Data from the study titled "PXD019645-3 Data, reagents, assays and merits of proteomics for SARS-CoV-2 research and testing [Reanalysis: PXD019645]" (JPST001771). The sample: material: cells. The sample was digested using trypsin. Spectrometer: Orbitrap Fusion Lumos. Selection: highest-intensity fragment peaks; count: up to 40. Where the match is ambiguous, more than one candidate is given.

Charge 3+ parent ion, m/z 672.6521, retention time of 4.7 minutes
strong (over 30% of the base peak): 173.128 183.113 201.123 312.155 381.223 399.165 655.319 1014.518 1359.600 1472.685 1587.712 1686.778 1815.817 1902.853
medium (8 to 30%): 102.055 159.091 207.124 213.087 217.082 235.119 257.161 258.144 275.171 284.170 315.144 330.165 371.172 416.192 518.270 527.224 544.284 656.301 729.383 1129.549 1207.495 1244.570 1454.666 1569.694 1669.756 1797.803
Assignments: 1587.712 y13, 1686.778 y14, 1902.853 y16, 1472.685 y12, 1359.600 y11, 1815.817 y15, 381.223 y3, 201.123 b2, 1014.518 y8, 312.155 b3-18, 173.128 a2, 183.113 b2-18, 1797.803 y15-18, 235.119 PH internal, 217.082 SE internal, 1244.570 y10, 1569.694 y13-18, 284.170 y2, 207.124 PH-28 internal, 1669.756 y14-17, 102.055 Imm-E, 729.383 y6, 1129.549 y9, 1454.666 y12-18, 330.165 b3
Best match: LSEVDIDDDERPHNPHK (0.99)
Mods: none; Monoisotopic mass: 2014.9344 Da; Explained intensity: 72%; Cleavages seen: 12 of 16; Precursor neutral mass: 2014.934 Da